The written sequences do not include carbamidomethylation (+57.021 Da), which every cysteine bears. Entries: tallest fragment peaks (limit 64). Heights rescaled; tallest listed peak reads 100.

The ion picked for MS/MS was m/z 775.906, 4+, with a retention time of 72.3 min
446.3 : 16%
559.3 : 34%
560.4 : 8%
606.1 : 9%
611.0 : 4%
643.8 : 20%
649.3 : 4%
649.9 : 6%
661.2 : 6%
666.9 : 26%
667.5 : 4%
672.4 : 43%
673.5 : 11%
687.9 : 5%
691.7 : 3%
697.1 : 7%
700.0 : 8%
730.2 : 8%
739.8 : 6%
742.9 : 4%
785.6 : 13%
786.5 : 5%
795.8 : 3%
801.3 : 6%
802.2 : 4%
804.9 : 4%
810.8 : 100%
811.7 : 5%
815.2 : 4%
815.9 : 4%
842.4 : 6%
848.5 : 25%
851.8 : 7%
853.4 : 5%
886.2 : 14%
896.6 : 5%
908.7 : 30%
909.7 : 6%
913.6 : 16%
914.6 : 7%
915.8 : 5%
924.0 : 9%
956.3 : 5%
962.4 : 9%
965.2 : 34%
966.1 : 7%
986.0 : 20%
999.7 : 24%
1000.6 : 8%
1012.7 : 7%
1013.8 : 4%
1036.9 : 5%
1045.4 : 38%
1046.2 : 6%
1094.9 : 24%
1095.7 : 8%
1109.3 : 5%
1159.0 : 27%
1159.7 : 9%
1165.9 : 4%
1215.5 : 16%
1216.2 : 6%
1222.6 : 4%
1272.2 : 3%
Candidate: VPGLYYFVHHTSQTANLCVQLLLNNAK - 90%
Elemental formula: C141H218N38O39S
Calculated monoisotopic mass: 3099.5964 Da
Matched intensity: 65%
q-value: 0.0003
From protein: Complement C1q subcomponent subunit C (C1qc, P31722)
Residues: 162-188
Organism: Rattus norvegicus
Neutral mass: 3099.595 Da
Peak annotations:
446.3 : 16% y4
559.3 : 34% y5
560.4 : 8% y5 isotope
606.1 : 9% b16 3+
611.0 : 4% unknown
643.8 : 20% b17 3+ or y11 2+
649.3 : 4% unknown
649.9 : 6% unknown
661.2 : 6% unknown
666.9 : 26% unknown
667.5 : 4% unknown
672.4 : 43% y6
673.5 : 11% y6 isotope
687.9 : 5% unknown
691.7 : 3% unknown
697.1 : 7% unknown
700.0 : 8% unknown
730.2 : 8% unknown
739.8 : 6% unknown
742.9 : 4% unknown
785.6 : 13% y7
786.5 : 5% unknown
795.8 : 3% unknown
801.3 : 6% unknown
802.2 : 4% unknown
804.9 : 4% unknown
810.8 : 100% b21 3+
811.7 : 5% unknown
815.2 : 4% unknown
815.9 : 4% b14 2+
842.4 : 6% unknown
848.5 : 25% b22 3+
851.8 : 7% unknown
853.4 : 5% unknown
886.2 : 14% b23 3+
896.6 : 5% y8-NH3
908.7 : 30% b16 2+
909.7 : 6% unknown
913.6 : 16% y8
914.6 : 7% y8 isotope
915.8 : 5% unknown
924.0 : 9% b24 3+
956.3 : 5% unknown
962.4 : 9% unknown
965.2 : 34% b17 2+
966.1 : 7% unknown
986.0 : 20% unknown
999.7 : 24% unknown
1000.6 : 8% unknown
1012.7 : 7% y9
1013.8 : 4% y9 isotope
1036.9 : 5% unknown
1045.4 : 38% b18 2+
1046.2 : 6% unknown
1094.9 : 24% b19 2+
1095.7 : 8% unknown
1109.3 : 5% unknown
1159.0 : 27% b20 2+
1159.7 : 9% unknown
1165.9 : 4% unknown
1215.5 : 16% b21 2+
1216.2 : 6% unknown
1222.6 : 4% unknown
1272.2 : 3% unknown

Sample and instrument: Protease used: trypsin. The fragment scans are low resolution (about ±0.5 m/z).